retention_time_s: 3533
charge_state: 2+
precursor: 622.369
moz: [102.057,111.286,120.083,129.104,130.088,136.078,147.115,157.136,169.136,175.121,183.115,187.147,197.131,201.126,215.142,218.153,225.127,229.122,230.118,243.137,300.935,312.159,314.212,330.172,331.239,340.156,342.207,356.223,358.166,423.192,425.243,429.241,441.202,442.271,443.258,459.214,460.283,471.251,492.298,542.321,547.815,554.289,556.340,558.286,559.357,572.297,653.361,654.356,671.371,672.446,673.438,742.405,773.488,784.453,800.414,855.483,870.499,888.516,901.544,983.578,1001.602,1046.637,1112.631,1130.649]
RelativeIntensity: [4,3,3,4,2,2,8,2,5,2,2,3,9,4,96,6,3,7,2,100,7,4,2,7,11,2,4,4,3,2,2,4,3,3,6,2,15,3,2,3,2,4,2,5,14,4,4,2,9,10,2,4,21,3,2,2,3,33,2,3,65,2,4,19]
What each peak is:
mz,ion
147.115,y1
218.153,y2
331.239,y3
460.283,y4
559.357,y5
773.488,y7
888.516,y8
1001.602,y9
1130.649,y10
243.137,b2
356.223,b3
471.251,b4
572.297,b5
784.453,b7
129.104,y1-H2O
130.088,y1-NH3
201.126,y2-NH3
314.212,y3-NH3
442.271,y4-H2O
443.258,y4-NH3
542.321,y5-NH3
870.499,y8-H2O
492.298,y9-H2O++
1112.631,y10-H2O
225.127,b2-H2O
554.289,b5-H2O
215.142,a2
229.122,internal LD
312.159,internal LDT-H2O
330.172,internal LDT
340.156,internal ELD-H2O
342.207,internal LVE
358.166,internal ELD
429.241,internal DTLV
459.214,internal ELDT
102.057,imm E
Matches:
  IELDTLVELAK, 0.99
Mods: none; Intensity explained: 83%; Cleavages seen: 10 of 10; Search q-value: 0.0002; From protein: 4-hydroxy-tetrahydrodipicolinate synthase (dapA, A0A2X0RXX7); Location: 144-154; Measured neutral mass: 1242.723 Da; Order taken from the database: none

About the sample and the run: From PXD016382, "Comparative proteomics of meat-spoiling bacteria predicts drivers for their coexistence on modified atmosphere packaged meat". Conditions of this sample: material: bacterial cells; medium: meat simulation medium; time: exponential growth phase. The protease here was trypsin. Instrument: Q Exactive HF-X (fragmentation by HCD).